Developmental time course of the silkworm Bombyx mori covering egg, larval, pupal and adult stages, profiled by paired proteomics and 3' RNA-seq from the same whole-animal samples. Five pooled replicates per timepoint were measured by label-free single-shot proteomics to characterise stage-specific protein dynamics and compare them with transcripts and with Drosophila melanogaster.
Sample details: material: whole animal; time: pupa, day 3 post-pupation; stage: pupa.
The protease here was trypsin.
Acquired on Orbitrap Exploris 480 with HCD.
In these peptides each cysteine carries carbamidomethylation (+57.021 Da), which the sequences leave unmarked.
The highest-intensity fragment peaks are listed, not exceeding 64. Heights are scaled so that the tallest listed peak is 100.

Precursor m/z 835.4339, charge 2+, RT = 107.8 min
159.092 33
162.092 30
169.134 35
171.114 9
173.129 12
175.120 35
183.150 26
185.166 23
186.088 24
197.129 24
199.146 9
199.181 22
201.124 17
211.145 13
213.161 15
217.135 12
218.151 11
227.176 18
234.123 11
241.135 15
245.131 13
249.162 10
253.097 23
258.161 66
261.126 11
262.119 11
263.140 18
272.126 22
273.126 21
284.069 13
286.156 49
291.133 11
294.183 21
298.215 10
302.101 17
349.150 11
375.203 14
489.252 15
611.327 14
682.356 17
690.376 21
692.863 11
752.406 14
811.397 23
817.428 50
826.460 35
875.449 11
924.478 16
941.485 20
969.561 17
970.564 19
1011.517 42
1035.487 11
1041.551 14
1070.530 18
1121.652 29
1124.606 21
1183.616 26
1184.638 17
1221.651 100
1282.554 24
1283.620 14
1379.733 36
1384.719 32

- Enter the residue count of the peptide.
  14 amino acid residues.

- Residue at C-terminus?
  Residue: arginine (R).

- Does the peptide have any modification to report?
  No reportable modification.

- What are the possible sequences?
  WVYPLSIESGLYSR
Reliability: 99%
Competing matches: none

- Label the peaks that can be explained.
  imm. W (159.09); y1 (175.12); a2 (258.16); b2 (286.16); y11++ (611.33); y6 (682.36); y12++ (692.86); y7 (811.40); y8 (924.48); y9 (1011.52); y10 (1124.61); y11 (1221.65); y12 (1384.72)